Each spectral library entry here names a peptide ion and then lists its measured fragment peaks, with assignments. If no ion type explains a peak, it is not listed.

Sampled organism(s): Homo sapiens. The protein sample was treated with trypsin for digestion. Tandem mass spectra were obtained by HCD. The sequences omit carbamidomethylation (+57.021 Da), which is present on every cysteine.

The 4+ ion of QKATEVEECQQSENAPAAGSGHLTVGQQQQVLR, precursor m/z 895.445
-----
924.004;1.00 = y(18)++
1125.084;0.40 = y(22)++ M+1
1016.547;0.24 = y(20)++
1124.583;0.24 = y(22)++
956.533;0.23 = y(8)
1156.652;0.21 = y(10)
1081.567;0.17 = y(21)++ M+1
959.525;0.17 = y(19)++
1180.602;0.12 = y(23)-NH3++ M+1
616.337;0.12 = y(18)+++
858.371;0.11 = b(15)-NH3++
839.958;0.11 = y(16)++
640.340;0.10 = b(6)-NH3
875.981;0.10 = y(17)++ M+1
240.135;0.09 = b(2)-NH3
1081.071;0.09 = y(21)++
866.875;0.09 = b(15)++
1269.741;0.09 = y(11)
1055.603;0.08 = y(9)
175.120;0.08 = y(1)
804.440;0.08 = y(15)++
101.072;0.07 = a(1)
898.427;0.07 = b(8)-NH3
769.385;0.07 = b(7)-NH3
875.484;0.07 = y(17)++
786.403;0.06 = b(7)
289.098;0.06 = internal CQ
1188.614;0.06 = y(23)++
1203.541;0.06 = b(10)
1072.561;0.06 = y(21)-NH3++
133.044;0.06 = C(cam) immonium
239.152;0.06 = b(2)-H2O
1180.110;0.06 = y(23)-NH3++
602.274;0.05 = b(10)++
657.796;0.05 = b(11)-NH3++
1075.478;0.05 = b(9)
639.353;0.05 = b(6)-H2O
666.303;0.05 = b(11)++
417.158;0.04 = internal CQQ
541.267;0.04 = b(5)-NH3
1058.464;0.04 = b(20)++
1186.524;0.04 = b(10)-NH3
643.393;0.04 = y(5)
257.126;0.04 = internal QQ
558.291;0.04 = b(5)
169.098;0.04 = internal AP
-----
Assignment confidence: secure, 99%

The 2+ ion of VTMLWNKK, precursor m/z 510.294
-----
819.460;1.00 = y(6)
173.130;0.88 = a(2)
688.418;0.70 = y(5)
201.125;0.63 = b(2)
575.334;0.58 = y(4)
920.509;0.54 = y(7)
460.757;0.52 = y(7)++
104.054;0.39 = M immonium
129.103;0.31 = y(1)-H2O
389.254;0.28 = y(3)
314.155;0.26 = b(3)-H2O
410.233;0.25 = y(6)++
183.114;0.19 = b(2)-H2O
159.093;0.18 = W immonium
275.209;0.15 = y(2)
147.114;0.12 = y(1)
745.368;0.12 = b(6)
130.087;0.11 = y(1)-NH3
-----
Assignment confidence: secure, 99%